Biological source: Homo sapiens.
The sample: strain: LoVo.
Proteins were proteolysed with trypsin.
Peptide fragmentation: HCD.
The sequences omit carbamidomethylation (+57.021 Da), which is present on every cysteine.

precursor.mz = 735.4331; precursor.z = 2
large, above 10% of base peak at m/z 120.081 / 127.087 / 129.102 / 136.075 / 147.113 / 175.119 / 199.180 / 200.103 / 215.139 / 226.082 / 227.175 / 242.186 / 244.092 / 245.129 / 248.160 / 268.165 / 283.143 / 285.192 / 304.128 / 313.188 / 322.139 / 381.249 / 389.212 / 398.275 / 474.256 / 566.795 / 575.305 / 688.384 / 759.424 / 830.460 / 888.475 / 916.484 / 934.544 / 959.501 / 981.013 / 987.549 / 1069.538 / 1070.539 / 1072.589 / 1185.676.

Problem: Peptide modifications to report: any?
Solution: Yes, record carbamylation on the N-terminus.

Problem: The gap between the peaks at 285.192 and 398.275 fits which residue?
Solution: Spacing 113.083 -> leucine or isoleucine (L/I), residue mass 113.084.

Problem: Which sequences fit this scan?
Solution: [Carbamyl]-IKLLEAAITPETK
Assignment confidence: 0.99

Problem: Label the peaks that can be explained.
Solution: a1 = 129.102, y1 = 147.113, int LL-CO = 199.180, int IT = 215.139, int LL = 227.175, int KL = 242.186, y2 = 248.160, b2-NH3 = 268.165, b2 = 285.192, b3-NH3 = 381.249, b3 = 398.275, y4 = 474.256, y5 = 575.305, y6 = 688.384, y7 = 759.424, y8 = 830.460, y9 = 959.501, y10 = 1072.589, y11 = 1185.676